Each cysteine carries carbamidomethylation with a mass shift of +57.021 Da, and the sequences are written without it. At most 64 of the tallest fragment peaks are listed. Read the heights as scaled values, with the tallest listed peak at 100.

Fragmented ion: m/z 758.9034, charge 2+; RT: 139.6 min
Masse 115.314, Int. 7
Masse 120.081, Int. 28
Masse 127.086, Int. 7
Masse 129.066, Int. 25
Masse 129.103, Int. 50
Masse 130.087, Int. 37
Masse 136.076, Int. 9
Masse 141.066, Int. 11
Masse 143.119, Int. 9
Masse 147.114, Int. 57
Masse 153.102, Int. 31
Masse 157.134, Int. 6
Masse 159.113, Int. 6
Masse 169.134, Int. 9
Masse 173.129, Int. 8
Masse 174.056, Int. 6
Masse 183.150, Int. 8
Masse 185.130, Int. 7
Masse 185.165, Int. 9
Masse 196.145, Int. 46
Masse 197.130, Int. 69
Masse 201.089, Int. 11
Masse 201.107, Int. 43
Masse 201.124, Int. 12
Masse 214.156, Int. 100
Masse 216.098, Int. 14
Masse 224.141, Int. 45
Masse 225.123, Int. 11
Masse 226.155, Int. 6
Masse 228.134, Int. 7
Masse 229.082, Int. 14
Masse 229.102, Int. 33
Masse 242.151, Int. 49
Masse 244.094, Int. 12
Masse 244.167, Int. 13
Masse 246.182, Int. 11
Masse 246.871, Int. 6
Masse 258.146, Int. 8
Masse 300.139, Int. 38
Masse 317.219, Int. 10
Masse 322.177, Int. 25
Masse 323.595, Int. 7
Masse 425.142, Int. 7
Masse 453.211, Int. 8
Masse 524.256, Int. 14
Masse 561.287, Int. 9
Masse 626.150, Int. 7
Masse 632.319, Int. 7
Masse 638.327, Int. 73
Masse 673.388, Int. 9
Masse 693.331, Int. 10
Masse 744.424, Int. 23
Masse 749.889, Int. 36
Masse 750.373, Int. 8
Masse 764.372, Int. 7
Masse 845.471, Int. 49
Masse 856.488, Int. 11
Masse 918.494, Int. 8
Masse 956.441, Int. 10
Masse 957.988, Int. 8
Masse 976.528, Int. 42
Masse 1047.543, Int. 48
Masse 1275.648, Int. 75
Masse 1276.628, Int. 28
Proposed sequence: QLPMAMTAENLAVK
P(correct): 99%
PTMs: none
Monoisotopic mass: 1515.7789 Da
Share of listed intensity explained: 68%
Order not fixed by the main ion series: Q1-L2, P3-M4, E9-L11
Peak assignments:
129.103: y(1)-H2O+
130.087: y(1)-NH3+
147.114: y(1)+
157.134: int LA-CO
185.130: int LA
201.089: int AE
201.107: int PM-CO
214.156: a(2)+
216.098: int EN-CO
224.141: b(2)-H2O+
225.123: b(2)-NH3+
228.134: int NL
229.102: int PM
242.151: b(2)+
244.094: int EN
246.182: y(2)+
300.139: int PMA
317.219: y(3)+
322.177: b(3)-NH3+
453.211: b(4)-NH3+
524.256: b(5)-NH3+
638.327: y(12)++
673.388: y(6)+
744.424: y(7)+
749.889: parent-H2O++
750.373: parent-NH3++
845.471: y(8)+
956.441: b(9)-NH3+
976.528: y(9)+
1047.543: y(10)+
1275.648: y(12)+

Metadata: The specimen is from Homo sapiens. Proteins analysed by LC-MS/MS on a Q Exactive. Sample conditions: method: Q Exactive, LC-MS/MS. The technique used to fragment the peptides was HCD.